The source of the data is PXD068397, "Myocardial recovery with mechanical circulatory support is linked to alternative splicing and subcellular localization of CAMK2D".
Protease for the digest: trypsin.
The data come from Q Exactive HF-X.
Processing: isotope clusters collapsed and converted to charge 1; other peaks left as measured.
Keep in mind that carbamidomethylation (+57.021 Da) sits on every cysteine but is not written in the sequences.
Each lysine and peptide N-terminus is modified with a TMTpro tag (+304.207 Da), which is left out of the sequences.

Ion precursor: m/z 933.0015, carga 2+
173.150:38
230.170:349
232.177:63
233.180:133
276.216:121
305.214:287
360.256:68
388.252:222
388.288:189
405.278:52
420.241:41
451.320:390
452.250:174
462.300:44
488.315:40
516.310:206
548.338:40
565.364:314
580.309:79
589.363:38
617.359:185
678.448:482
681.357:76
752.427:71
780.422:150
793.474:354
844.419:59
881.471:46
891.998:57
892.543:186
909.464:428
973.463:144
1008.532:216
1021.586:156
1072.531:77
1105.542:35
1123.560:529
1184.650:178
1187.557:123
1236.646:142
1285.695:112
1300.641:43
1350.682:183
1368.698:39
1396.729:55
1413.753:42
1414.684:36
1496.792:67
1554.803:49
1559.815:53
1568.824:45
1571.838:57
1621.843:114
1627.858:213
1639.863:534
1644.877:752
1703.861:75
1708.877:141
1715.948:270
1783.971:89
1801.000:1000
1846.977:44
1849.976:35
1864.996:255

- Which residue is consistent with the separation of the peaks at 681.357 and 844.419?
  That is a gap of 163.062, so it matches tyrosine (Y) (residue mass 163.063).

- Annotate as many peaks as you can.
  [(451.32, "y1 +K"), (565.36, "y2 +N"), (678.45, "y3 +L"), (793.47, "y4 +D"), (892.54, "y5 +V"), (1021.59, "y6 +E"), (1184.65, "y7 +Y"), (1285.70, "y8 +T"), (1413.75, "y9 +Q"), (452.25, "b1 +M[+15.9949]"), (580.31, "b2 +Q"), (681.36, "b3 +T"), (844.42, "b4 +Y"), (973.46, "b5 +E"), (1072.53, "b6 +V"), (1187.56, "b7 +D"), (1300.64, "b8 +L"), (1414.68, "b9 +N"), (548.34, "y2-NH3"), (1396.73, "y9-NH3"), (516.31, "b2-CH4SO"), (617.36, "b3-CH4SO"), (780.42, "b4-CH4SO"), (909.46, "b5-CH4SO"), (1008.53, "b6-CH4SO"), (1123.56, "b7-CH4SO"), (1236.65, "b8-CH4SO"), (1350.68, "b9-CH4SO"), (1865.00, "precursor"), (305.21, "cleaved tag")]

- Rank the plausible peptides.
  M[+15.9949]QTYEVDLNK
Est. probability: 0.99

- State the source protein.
  Succinate dehydrogenase [ubiquinone] iron-sulfur subunit, mitochondrial (SDHB, P21912), residues 58 to 67.